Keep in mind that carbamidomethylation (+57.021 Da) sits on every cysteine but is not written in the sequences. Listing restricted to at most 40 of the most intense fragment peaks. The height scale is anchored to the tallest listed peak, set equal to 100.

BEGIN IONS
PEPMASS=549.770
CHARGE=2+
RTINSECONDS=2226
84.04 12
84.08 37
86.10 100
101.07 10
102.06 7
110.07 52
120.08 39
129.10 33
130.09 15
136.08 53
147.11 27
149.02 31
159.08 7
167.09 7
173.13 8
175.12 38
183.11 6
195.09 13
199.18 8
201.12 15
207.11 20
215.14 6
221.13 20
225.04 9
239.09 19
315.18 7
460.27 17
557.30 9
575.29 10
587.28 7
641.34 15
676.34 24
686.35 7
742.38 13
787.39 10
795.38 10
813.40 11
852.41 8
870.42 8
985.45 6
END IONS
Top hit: LDGHTDWVR
How sure: very high, 99%
Molecular formula: C48H71N15O15; Calculated monoisotopic mass: 1097.5254 Da; Explained intensity: 38%; Bond coverage: 7 of 8; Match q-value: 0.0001
Fragment ions: {"175.12": "y1+", "460.27": "y3+", "575.29": "y4+", "676.34": "y5+", "813.40": "y6+", "870.42": "y7+", "985.45": "y8+", "852.41": "y7-H2O+", "201.12": "a2+", "86.10": "imm L/I", "110.07": "imm H"}

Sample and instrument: This one is from Schistosoma mansoni. Experimental condition: material: male head; time: adult, 45 days after mouse infection; sex: male. Protein digestion was performed with trypsin.